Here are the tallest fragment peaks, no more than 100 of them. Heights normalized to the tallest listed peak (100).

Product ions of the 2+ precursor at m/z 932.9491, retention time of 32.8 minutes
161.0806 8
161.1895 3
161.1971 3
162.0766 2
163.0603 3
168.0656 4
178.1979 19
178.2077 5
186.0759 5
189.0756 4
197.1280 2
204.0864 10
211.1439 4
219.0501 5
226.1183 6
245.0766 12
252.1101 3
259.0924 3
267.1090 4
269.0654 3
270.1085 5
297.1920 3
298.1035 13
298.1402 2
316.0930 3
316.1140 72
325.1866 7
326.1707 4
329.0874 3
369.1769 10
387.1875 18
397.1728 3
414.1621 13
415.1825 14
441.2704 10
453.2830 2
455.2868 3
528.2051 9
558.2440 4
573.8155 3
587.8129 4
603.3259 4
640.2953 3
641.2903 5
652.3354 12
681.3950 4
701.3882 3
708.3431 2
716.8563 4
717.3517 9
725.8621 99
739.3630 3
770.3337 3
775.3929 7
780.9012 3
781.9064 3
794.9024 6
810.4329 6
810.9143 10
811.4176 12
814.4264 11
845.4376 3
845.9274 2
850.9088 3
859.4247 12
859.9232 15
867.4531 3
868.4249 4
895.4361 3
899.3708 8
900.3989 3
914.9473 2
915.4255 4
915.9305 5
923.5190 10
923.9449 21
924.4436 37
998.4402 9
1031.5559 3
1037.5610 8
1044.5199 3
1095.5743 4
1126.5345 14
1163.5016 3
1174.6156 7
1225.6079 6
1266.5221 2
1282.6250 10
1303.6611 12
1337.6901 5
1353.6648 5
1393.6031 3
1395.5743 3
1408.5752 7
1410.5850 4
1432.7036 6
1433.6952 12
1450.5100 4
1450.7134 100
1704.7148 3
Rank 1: EDAVPAGVKVEEINHEE
Confidence in the match: almost certain
Modifications: none | Error: -0.7 ppm | Share of listed intensity explained: 69% | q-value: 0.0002 | Protein: Plastocyanin (LOC112274486, A9RT82) | Location: 113-129 | Precursor neutral mass: 1863.884 Da | Stretches of unproven order: none
Ion assignments: y3+ = 414.1621, y4+ = 528.2051, y5+ = 641.2903, y6+ = 770.3337, y7+ = 899.3708, y8+ = 998.4402, y9+ = 1126.5345, y10+ = 1225.6079, y11+ = 1282.6250, y12+ = 1353.6648, y13+ = 1450.7134, y13++ = 725.8621, y14++ = 775.3929, y15++ = 810.9143, y16++ = 868.4249, b2+ = 245.0766, b3+ = 316.1140, b4+ = 415.1825, b7+ = 640.2953, b8+ = 739.3630, b9+ = 867.4531, b11+ = 1095.5743, b13+ = 1337.6901, b15++ = 794.9024, b16++ = 859.4247, y2-H2O+ = 259.0924, y13-H2O+ = 1432.7036, y13-NH3+ = 1433.6952, y13-H2O++ = 716.8563, y13-NH3++ = 717.3517, y16-NH3++ = 859.9232, b3-H2O+ = 298.1035, b4-H2O+ = 397.1728, b16-NH3++ = 850.9088, a4+ = 387.1875, parent-H2O++ = 923.9449, parent-NH3++ = 924.4436, int VP = 197.1280, int PAG = 226.1183, int NH = 252.1101, int HE = 267.1090, int VPAG = 325.1866, int PAGVK = 453.2830, y15++ 13C = 811.4176

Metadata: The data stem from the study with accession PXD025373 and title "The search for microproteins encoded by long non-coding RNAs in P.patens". Sample organism: Physcomitrium patens. Recorded for this sample: material: gametophore; extract: endogenous peptides. These are peptides measured without any protease digest. Spectra from Q Exactive HF, fragmentation method HCD.